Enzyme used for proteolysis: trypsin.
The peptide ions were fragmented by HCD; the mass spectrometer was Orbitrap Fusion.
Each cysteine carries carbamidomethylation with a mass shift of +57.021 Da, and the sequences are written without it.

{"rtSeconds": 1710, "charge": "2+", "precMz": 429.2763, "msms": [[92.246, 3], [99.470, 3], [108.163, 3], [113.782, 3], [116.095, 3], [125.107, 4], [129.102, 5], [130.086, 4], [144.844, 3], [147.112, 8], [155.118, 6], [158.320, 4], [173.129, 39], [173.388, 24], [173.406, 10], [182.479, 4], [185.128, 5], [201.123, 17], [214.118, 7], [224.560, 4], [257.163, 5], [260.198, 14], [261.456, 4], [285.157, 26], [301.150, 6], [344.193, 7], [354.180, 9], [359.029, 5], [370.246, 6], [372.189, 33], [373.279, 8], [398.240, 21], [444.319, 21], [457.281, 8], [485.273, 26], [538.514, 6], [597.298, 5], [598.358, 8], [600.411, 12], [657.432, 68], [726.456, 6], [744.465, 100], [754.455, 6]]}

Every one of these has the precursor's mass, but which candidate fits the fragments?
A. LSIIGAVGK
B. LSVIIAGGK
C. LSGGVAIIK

The answer is LSGGVAIIK, option C.

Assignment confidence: 99%
Peak identities:
147.112 → y1
260.198 → y2
373.279 → y3
444.319 → y4
600.411 → y6
657.432 → y7
744.465 → y8
201.123 → b2
485.273 → b6
598.358 → b7
129.102 → y1-18
130.086 → y1-17
726.456 → y8-18
173.129 → a2
457.281 → a6
185.128 → int. AI
214.118 → int. GGV
285.157 → int. GGVA
301.150 → int. SGGV